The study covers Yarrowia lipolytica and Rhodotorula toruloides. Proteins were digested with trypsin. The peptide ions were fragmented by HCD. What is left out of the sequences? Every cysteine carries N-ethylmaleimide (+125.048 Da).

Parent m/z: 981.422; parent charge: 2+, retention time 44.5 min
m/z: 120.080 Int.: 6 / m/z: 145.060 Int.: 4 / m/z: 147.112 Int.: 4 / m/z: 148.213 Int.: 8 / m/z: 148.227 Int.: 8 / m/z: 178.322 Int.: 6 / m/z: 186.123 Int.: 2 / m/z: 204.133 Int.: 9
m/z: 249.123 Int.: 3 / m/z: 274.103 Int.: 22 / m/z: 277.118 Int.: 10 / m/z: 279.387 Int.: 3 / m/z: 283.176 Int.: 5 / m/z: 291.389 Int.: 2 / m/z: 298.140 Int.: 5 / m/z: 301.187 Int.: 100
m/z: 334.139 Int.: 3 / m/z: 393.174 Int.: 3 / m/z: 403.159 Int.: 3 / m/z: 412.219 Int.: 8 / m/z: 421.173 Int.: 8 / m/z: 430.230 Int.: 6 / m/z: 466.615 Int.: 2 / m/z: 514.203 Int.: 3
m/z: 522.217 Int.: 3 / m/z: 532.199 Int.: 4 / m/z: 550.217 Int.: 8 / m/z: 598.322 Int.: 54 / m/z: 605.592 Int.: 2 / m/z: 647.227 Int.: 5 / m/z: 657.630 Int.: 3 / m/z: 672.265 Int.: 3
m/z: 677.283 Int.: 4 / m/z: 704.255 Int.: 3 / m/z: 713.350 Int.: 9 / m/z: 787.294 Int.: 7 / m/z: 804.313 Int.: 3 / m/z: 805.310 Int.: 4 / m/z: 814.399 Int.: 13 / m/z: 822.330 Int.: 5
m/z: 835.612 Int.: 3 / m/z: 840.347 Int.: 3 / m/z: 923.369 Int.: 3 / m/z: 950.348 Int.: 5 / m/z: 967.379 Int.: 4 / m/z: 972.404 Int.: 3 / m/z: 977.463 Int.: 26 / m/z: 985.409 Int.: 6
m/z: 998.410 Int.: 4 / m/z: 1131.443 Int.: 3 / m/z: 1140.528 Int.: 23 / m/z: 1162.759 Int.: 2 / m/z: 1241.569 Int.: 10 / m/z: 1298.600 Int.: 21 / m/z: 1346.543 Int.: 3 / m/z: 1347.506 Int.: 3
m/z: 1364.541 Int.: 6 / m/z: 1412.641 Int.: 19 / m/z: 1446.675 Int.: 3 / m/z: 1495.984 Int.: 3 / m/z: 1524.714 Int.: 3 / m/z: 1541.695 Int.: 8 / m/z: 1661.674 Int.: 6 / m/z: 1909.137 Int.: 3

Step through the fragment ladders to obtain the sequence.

The 2+ precursor ion, m/z 981.422, has neutral mass 1960.829 Da.

y ions: C-terminus first, starting mass water plus a proton (19.018):
y1 147.112: +128.094 = K
y2 204.133: +57.021 = G
y3 301.187: +97.054 = P
y4 430.230: +129.043 = E
y6 598.322: +168.092 = perhaps A + P (order unknown)
y7 713.350: +115.028 = D
y8 814.399: +101.049 = T
y9 977.463: +163.064 = Y
y10 1140.528: +163.065 = Y
y11 1241.569: +101.041 = T
y12 1298.600: +57.031 = G
y13 1412.641: +114.041 = N
y14 1541.695: +129.054 = E
Going from the last y ion to the whole peptide (MH+): 420.14 = a gap, not read here

Here is the b series, read from the N-terminus and starting from a proton (1.007):
b2 145.060: +144.053 = perhaps G + S (order unknown)
b3 274.103: +129.043 = E
b4 421.173: +147.070 = F
b5 550.217: +129.044 = E
b ion 822.330: +272.113 = a gap, not read here
b ion 985.409: +163.079 = Y
b ion 1364.541: +379.132 = a gap, not read here
b ion 1661.674: +297.133 = a gap, not read here
From the end of the b ladder to the whole peptide (MH+, less water): 282.15 = a gap, not read here

The steps fix [gap 144.053]EFENGTYYTD[gap 168.092]EPGK, where a mass stands for residues that they leave open.

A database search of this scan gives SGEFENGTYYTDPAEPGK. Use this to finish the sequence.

144.053 Da is SG, whose residues add up to 144.053.
168.092 Da is PA, whose residues add up to 168.090.
Total: 1960.833 Da calculated, 1960.829 Da from the precursor.

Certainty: confident
Fragment matches: F immonium (120.080); b2 (145.060); y1 (147.112); y2-H2O (186.123); y2 (204.133); int. EF-CO (249.123); b3 (274.103); int. EF (277.118); y3-H2O (283.176); int. PAE (298.140); y3 (301.187); int. GEF (334.139); b4-H2O (403.159); y4-H2O (412.219); b4 (421.173); y4 (430.230); b5-H2O (532.199); b5 (550.217); y6 (598.322); b6-NH3 (647.227); b7-NH3 (704.255); y7 (713.350); b8-H2O (804.313); b8-NH3 (805.310); y8 (814.399); b8 (822.330); b9-H2O (967.379); prec-H2O^2 (972.404); y9 (977.463); b9 (985.409); b10-NH3 (1131.443); y10 (1140.528); y11 (1241.569); y12 (1298.600); b12-H2O (1346.543); b12-NH3 (1347.506); b12 (1364.541); y13 (1412.641); y14 (1541.695); b15 (1661.674)